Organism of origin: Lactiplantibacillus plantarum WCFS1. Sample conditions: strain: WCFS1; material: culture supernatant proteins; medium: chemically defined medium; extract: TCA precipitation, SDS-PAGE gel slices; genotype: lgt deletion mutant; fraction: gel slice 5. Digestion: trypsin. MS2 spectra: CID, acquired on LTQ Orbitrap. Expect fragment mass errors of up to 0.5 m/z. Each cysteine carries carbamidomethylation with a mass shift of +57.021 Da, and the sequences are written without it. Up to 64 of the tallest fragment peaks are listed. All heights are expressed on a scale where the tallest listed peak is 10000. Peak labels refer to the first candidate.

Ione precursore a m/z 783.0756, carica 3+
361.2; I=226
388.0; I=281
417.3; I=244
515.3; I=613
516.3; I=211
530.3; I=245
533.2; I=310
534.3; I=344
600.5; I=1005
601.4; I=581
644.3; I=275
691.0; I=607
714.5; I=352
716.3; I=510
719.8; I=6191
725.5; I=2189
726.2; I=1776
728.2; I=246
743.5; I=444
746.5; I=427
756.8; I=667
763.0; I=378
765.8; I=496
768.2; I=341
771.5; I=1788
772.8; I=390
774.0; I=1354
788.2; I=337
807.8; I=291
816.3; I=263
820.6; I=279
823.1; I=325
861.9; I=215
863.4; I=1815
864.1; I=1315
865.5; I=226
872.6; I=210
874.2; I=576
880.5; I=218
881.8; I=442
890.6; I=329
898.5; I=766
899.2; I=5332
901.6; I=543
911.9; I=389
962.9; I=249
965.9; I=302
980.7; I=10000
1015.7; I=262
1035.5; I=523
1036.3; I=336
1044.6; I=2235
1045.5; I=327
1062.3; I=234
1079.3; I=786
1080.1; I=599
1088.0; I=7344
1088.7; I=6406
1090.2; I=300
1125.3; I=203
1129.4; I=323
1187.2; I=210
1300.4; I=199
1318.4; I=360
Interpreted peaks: y18^2 (980.7); y20^2 (1088.0); y17^2 (899.2); y19^2 (1044.6); y14^2 (725.5); y16^2 (863.4); y12^2 (600.5); b8 (898.5); y9 (901.6); b19^2 (1015.7); y5 (530.3); y4 (417.3); b8-H2O (880.5)
Best hit: TASQYAYLYSGIKNADAIVNGK 99%
Theoretical neutral mass: 2346.1856 Da
Precursor error: +8.3 ppm
Matched intensity: 48%
Bond coverage: 11 of 21
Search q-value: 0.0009
Species: Lactiplantibacillus plantarum
Neutral mass: 2346.205 Da